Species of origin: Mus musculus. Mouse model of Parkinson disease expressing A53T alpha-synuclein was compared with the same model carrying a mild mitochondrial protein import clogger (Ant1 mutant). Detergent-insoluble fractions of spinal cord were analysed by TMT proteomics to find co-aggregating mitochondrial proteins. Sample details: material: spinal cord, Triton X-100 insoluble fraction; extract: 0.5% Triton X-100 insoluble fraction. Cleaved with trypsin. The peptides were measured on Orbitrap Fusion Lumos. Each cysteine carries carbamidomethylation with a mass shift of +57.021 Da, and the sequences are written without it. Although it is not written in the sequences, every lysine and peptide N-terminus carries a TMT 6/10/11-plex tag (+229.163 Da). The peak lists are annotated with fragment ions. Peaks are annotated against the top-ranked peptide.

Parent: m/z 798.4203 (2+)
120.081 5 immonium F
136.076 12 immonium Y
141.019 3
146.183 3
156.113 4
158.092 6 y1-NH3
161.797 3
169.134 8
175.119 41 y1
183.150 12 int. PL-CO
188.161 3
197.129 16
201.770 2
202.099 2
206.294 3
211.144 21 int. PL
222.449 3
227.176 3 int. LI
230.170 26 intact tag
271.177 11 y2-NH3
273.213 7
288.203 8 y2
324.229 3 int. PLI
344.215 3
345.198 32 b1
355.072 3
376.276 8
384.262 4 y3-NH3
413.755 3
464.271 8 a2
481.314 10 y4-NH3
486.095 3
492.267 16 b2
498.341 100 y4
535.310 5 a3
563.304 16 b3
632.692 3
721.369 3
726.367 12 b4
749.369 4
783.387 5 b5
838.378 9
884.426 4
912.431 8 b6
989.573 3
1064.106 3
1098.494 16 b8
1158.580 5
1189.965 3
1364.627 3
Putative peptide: DFAYGEADPLIR - 99%
Mods: only the fixed ones | Theoretical neutral mass: 1594.8194 Da | Precursor mass error: +4.2 ppm | Explained intensity: 77% | Cleavages seen: 9 of 11 | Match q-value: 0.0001 | Species: Mus musculus | Residues the ladder does not order: A7-D8, P9-L10